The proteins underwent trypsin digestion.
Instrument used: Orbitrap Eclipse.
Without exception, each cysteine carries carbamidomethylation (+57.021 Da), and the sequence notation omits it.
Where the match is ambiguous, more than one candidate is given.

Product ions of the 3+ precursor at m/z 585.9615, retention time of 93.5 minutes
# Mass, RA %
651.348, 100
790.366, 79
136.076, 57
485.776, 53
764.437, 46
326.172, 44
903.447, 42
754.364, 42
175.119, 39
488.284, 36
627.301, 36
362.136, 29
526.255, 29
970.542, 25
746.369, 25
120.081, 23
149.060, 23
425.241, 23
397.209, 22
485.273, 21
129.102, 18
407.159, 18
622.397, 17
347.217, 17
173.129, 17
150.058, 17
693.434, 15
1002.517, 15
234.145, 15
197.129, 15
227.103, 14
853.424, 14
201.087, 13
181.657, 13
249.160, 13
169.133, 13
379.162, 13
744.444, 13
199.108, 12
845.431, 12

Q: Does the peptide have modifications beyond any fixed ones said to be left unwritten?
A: No, none.

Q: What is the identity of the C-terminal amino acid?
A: K = lysine.

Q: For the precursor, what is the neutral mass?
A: (m/z − 1.00728) × 3 = 1754.863 Da.

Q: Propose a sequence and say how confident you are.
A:
* VAEEPVEVLYTEYSK	firm

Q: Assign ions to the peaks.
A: 234.145 y(2), 397.209 y(3), 199.108 y(3)++, 627.301 y(5), 790.366 y(6), 903.447 y(7), 1002.517 y(8), 526.255 b(5), 754.364 b(7), 853.424 b(8), 129.102 y(1)-H2O, 326.172 internal EPV, 425.241 internal PVEV, 136.076 imm Y

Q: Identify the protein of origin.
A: Possible transferase (Possibly glycosyltransferase) (Rv3631, O06376), residues 203 to 217.